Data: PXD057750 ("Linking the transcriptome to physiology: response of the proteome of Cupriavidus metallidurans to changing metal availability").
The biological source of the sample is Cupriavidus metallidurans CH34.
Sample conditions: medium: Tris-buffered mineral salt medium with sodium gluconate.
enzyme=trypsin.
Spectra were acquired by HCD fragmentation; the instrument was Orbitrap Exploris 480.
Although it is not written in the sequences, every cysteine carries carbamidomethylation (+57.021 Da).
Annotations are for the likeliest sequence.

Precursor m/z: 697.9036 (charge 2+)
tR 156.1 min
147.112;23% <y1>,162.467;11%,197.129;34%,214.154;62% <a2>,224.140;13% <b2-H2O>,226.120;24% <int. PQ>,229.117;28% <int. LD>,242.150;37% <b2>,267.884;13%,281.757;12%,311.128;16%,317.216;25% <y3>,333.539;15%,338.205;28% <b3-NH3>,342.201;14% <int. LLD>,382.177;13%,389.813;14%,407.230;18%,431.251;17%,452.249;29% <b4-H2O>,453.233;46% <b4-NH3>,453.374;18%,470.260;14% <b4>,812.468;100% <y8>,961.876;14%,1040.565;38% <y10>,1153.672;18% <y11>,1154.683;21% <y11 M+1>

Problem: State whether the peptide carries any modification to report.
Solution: No, none.

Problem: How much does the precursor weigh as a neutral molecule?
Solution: The calculation (m/z − 1.00728) × 2 returns 1393.793 Da.

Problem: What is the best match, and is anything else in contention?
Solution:
1. QLLDLPQAQAAVK | very high

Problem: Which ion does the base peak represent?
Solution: That peak, m/z 812.468, is y8: the last 8 residues (PQAQAAVK), charge 1+.

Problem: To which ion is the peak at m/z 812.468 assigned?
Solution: You are looking at y8 at m/z 812.468, which corresponds to the last 8 residues (PQAQAAVK), charge 1+.

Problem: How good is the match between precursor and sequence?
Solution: Since the calculated m/z is 697.9037, the error works out to -0.2 ppm.